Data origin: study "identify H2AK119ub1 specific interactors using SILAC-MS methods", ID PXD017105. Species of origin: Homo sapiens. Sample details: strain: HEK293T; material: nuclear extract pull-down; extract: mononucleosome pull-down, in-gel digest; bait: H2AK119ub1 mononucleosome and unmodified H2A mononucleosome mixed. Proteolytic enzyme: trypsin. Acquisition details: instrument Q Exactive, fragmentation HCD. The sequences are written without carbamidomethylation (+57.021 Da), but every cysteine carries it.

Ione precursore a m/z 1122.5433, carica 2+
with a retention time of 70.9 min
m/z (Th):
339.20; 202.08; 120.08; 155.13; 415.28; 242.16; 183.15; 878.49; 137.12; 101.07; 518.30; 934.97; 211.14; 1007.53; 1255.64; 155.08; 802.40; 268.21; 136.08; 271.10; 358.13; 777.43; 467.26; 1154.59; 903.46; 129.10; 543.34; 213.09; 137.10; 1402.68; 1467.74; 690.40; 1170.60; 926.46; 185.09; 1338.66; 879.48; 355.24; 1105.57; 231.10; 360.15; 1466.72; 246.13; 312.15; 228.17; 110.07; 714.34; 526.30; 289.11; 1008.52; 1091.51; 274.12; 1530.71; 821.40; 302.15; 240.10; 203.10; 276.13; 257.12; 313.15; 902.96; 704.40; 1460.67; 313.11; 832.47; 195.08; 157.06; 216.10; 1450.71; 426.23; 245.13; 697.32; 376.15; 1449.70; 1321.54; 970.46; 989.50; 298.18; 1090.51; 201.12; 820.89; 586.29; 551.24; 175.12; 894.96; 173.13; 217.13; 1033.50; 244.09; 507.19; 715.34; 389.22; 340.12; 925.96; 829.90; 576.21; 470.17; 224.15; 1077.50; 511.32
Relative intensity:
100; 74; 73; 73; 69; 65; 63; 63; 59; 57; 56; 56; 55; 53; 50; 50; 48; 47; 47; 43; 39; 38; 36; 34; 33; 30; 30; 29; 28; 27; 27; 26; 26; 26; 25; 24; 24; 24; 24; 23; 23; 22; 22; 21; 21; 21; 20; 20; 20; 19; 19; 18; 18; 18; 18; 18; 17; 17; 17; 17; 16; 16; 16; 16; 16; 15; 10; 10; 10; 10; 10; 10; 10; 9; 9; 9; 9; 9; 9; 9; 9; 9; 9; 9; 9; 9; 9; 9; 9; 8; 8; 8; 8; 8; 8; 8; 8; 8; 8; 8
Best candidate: SNSSPLQQM[Oxidation]TFETSFQFLK[Label:13C(6)15N(2)]
P(correct): 0.99
Other possibilities: -
Modified residues: oxidation on M9 and a heavy SILAC label on K19; Theoretical neutral mass: 2243.0660 Da; Precursor mass error: +2.7 ppm; Bond coverage: 16 of 18; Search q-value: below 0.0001; Protein's organism: Homo sapiens; Observed mass: 2243.072 Da
Ion assignments:
immonium Q 101.07
immonium F 120.08
y1-H2O 137.12
y1 155.13
b2 202.08
y2 268.21
b3-H2O 271.10
b3 289.11
int. SPL 298.18
int. PLQ 339.20
b4-H2O 358.13
b4 376.15
int. QFL 389.22
y3 415.28
int. SPLQ 426.23
int. PLQQ 467.26
y4-NH3 526.30
y4 543.34
b6 586.29
y5 690.40
b7-NH3 697.32
b7 714.34
y6 777.43
y13-H2O 2+ 820.89
y13-NH3 2+ 821.40
y13 2+ 829.90
y7 878.49
y15-CH4SO 2+ 902.96
y15-CH4SO 2+ iso1 903.46
y15-H2O 2+ 925.96
y15-NH3 2+ 926.46
y15 2+ 934.97
y8 1007.53
y9 1154.59
y10 1255.64
y11 1402.68